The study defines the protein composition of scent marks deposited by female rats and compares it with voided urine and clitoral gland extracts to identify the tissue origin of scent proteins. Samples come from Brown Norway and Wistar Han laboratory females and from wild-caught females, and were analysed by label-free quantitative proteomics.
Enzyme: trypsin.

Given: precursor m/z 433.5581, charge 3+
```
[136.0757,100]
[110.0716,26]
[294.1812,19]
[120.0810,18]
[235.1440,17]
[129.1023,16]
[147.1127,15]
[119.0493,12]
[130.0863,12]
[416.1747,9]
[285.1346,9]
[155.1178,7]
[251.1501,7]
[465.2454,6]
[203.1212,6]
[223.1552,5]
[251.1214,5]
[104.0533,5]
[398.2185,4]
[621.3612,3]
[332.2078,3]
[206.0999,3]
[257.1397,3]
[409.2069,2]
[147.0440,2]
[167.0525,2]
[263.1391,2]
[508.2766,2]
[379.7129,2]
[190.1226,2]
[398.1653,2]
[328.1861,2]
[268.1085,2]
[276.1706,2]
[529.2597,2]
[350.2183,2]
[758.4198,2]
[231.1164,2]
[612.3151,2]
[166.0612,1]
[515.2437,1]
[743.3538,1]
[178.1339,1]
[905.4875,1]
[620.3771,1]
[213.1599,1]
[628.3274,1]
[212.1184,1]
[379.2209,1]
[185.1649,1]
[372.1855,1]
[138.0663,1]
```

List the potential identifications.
{"YVMFHLVN[Deamidated]FK": 0.99}

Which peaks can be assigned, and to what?
immonium Y at 136.0757 | immonium H at 110.0716 | y2 at 294.1812 | immonium F at 120.0810 | a2 at 235.1440 | y1-H2O at 129.1023 | y1 at 147.1127 | y1-NH3 at 130.0863 | internal-MFH at 416.1747 | internal-FH at 285.1346 | internal-HL at 251.1501 | internal-HLVN[Deamidated] at 465.2454 | internal-VM-CO at 203.1212 | internal-HL-CO at 223.1552 | immonium M at 104.0533 | internal-FHL at 398.2185 | y5 at 621.3612 | internal-FH-CO at 257.1397 | y3 at 409.2069 | b2 at 263.1391 | y4 at 508.2766 | y6^2+ at 379.7129 | internal-LVN[Deamidated] at 328.1861 | y2-H2O at 276.1706 | internal-MFHL at 529.2597 | internal-HLV at 350.2183 | y6 at 758.4198 | internal-VM at 231.1164 | internal-VMFH at 515.2437 | y7 at 905.4875 | internal-LV at 213.1599 | internal-LV-CO at 185.1649